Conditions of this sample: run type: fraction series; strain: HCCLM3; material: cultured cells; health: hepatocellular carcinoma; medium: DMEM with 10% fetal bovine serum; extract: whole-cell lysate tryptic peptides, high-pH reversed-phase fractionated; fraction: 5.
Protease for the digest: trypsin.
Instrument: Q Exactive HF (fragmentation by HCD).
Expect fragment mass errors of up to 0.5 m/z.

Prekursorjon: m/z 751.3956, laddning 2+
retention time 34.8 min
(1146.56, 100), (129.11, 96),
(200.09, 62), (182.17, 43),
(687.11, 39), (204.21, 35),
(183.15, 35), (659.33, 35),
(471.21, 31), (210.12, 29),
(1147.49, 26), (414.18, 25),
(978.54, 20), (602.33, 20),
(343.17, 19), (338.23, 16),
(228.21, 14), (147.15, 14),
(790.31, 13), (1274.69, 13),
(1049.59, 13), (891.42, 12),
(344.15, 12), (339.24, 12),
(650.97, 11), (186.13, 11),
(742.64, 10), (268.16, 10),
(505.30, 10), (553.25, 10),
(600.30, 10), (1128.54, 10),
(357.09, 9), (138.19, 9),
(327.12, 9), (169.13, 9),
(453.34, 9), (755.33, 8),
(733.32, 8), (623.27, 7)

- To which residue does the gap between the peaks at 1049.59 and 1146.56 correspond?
  Spacing 96.97 -> proline (P), residue mass 97.05.

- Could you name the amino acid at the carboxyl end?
  Lysine [K].

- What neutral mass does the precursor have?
  1500.777 Da, which is the difference m/z − 1.00728 multiplied by 2.

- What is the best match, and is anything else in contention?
  QVKPASTMGMGPLGK
Confidence: near certain

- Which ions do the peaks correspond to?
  {"y12": 1146.56, "y1-H2O": 129.11, "a2": 200.09, "y2": 204.21, "y7": 659.33, "y5": 471.21, "b2-H2O": 210.12, "y12 isotope": 1147.49, "y4": 414.18, "y10": 978.54, "y6": 602.33, "b3-H2O": 338.23, "b2": 228.21, "y1": 147.15, "y8": 790.31, "y13": 1274.69, "y11": 1049.59, "y9": 891.42, "y2-H2O": 186.13, "parent-H2O^2+": 742.64, "y12-H2O": 1128.54, "b4": 453.34}

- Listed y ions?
  y1, y2, y4, y5, y6, y7, y8, y9, y10, y11, y12 and y13.

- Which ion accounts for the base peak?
  mz=1146.56; ion=y12; description=the last 12 residues (PASTMGMGPLGK), charge 1+

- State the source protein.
  Treacle protein (TCOF1, Q13428), residues 505 to 519.